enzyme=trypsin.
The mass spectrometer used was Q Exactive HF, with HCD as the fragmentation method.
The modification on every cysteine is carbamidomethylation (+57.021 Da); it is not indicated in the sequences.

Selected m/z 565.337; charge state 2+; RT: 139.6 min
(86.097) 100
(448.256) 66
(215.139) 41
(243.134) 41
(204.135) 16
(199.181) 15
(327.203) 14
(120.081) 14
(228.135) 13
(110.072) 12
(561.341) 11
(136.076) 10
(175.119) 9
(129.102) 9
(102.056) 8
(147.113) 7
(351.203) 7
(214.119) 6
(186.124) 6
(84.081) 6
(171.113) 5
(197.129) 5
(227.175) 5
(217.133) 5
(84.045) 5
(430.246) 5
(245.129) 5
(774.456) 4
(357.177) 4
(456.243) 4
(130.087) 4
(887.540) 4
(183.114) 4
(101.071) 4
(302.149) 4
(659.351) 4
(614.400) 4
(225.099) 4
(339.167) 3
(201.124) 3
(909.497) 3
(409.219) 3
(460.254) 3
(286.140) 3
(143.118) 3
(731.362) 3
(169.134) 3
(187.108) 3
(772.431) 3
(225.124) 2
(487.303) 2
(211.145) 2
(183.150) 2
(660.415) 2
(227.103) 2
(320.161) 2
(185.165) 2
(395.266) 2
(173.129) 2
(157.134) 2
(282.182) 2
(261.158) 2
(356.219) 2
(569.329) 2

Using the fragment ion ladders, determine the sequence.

The precursor m/z of 565.337 at charge 2+ translates to a neutral mass of 1128.659 Da.

Stepping through the y ions from the C-terminus, beginning from water plus a proton (19.018):
y1 147.113: +128.095 = K
y2 204.135: +57.022 = G
y3 351.203: +147.068 = F
y4 448.256: +97.053 = P
y5 561.341: +113.085 = L/I
y6 660.415: +99.074 = V
y7 774.456: +114.041 = N
y8 887.540: +113.084 = L/I
The last y ion falls 242.13 short of MH+, which corresponds to a gap that fits E + L/I, or K + N (order open)

Starting from a proton (1.007), the b series reads from the N-terminus:
b2 243.134: +242.127 = a gap that fits E + L/I, or K + N (order open)
b3 356.219: +113.085 = L/I
b5 569.329: +213.110 = a gap that fits G + R, or N + V (order open)

These steps get as far as <242.127>LNVLPFGK, leaving the gaps open. L stands for leucine or isoleucine, which have the same mass.

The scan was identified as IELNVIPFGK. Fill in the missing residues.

242.127 = IE (calculated 242.127)
Peptide mass: 1128.654 Da (calculated).

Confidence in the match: very strong
Marked peaks: 84.045: Imm-E-H2O, 84.081: Imm-K-NH3, 86.097: Imm-L/I, 102.056: Imm-E, 120.081: Imm-F, 129.102: y1-H2O, 130.087: y1-NH3, 147.113: y1, 183.150: IP-CO internal, 186.124: y2-H2O, 187.108: y2-NH3, 204.135: y2, 211.145: IP internal, 214.119: NV internal, 215.139: a2, 217.133: PF-CO internal, 225.124: b2-H2O, 228.135: LN internal, 243.134: b2, 245.129: PF internal, 302.149: PFG internal, 327.203: LNV internal, 339.167: ELN-H2O internal, 351.203: y3, 356.219: b3, 357.177: ELN internal, 430.246: y4-H2O, 448.256: y4, 456.243: ELNV internal, 561.341: y5, 569.329: b5, 660.415: y6, 774.456: y7, 887.540: y8